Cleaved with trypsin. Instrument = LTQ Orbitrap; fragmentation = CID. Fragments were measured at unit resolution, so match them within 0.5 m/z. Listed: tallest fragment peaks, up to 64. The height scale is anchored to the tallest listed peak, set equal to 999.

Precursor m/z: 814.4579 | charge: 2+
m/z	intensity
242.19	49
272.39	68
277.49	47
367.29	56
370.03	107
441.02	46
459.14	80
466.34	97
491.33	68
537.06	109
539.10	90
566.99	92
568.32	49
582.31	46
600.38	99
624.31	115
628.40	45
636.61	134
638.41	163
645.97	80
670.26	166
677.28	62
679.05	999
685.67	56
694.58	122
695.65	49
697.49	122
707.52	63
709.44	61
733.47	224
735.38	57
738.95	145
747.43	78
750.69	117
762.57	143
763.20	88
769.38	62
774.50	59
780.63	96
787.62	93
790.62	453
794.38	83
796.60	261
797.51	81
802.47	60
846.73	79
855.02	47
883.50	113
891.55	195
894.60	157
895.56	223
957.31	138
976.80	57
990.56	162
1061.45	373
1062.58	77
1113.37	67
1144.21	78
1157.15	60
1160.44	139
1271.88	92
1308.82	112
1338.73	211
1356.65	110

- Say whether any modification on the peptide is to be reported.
  No modification to report.

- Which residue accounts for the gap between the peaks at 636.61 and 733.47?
  The step is 96.86; proline (P) has residue mass 97.05 and matches it.

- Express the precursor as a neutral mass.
  Neutral mass = 2 × (m/z − 1.00728) = 1626.901 Da.

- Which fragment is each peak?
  {"466.34": "y4", "636.61": "y6 +GL", "733.47": "y7 +P", "891.55": "y9 +AS", "990.56": "y10 +V", "1061.45": "y11 +A", "1160.44": "y12 +V", "1356.65": "y14 +PV", "679.05": "y14²⁺", "735.38": "y15²⁺ +I", "272.39": "b3 +TGI", "638.41": "b7", "895.56": "b10 +VAS", "802.47": "y8-H2O", "1338.73": "y14-H2O", "790.62": "b9-H2O", "709.44": "a8", "1062.58": "y11 13C"}

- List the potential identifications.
  TGIPVVAVASPGLFDGK (confidence 0.99)

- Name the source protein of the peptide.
  Iron-dicitrate transporter substrate-binding subunit (ACWI_31950, A0A1F2PDJ9, Acetobacterium wieringae), residues 147 to 163 (shared; other genes: 2).

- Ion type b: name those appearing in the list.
  b3, b7 and b10.